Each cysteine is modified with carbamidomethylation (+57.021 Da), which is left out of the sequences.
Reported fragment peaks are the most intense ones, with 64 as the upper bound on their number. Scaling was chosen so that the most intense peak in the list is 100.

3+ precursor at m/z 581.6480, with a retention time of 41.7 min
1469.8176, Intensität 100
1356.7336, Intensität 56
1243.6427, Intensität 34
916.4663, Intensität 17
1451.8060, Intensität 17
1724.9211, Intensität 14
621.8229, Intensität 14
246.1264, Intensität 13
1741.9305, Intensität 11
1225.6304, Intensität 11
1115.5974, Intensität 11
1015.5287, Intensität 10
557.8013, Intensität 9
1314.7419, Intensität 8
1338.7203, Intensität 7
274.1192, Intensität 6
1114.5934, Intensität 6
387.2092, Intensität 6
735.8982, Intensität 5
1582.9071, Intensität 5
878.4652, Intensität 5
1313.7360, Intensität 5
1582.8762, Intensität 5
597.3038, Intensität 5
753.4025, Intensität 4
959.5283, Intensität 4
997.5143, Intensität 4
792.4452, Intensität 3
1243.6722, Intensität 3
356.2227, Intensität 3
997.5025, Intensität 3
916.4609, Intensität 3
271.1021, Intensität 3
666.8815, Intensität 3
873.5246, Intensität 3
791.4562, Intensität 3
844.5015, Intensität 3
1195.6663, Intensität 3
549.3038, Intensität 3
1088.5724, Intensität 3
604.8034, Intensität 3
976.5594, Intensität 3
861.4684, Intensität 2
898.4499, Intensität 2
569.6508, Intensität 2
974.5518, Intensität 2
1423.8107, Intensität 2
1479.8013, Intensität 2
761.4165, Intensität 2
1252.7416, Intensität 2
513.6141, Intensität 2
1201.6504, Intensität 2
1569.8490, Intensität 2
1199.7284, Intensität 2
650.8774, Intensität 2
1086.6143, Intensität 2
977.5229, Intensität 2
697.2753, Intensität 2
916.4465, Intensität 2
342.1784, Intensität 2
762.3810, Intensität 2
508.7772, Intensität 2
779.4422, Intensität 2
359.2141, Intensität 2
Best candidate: CILLEVVYRTPKN[+0.9840]H
Confidence: fairly high
Could also be: none in contention
Formula: C78H127N21O22S
Error: +2.1 ppm
Explained intensity: 64%
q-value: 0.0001
Organism: Chryseobacterium nematophagum
Fragment ions: [(246.13, "a2"), (271.10, "y2"), (274.12, "b2"), (359.21, "a3"), (387.21, "b3"), (557.80, "y9++"), (597.30, "y5"), (753.40, "y6"), (898.45, "y7-H2O"), (916.46, "y7"), (997.51, "y8-H2O"), (1015.53, "y8"), (1114.59, "y9"), (1225.63, "y10-H2O"), (1243.64, "y10"), (1338.72, "y11-H2O"), (1356.73, "y11"), (1451.81, "y12-H2O"), (1469.82, "y12"), (1569.85, "b13-H2O"), (1582.91, "y13")]

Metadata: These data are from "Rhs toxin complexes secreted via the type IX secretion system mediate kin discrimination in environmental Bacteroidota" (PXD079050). Species: Chryseobacterium nematophagum. Peptides were produced with trypsin as the protease. Instrument for these spectra: timsTOF HT.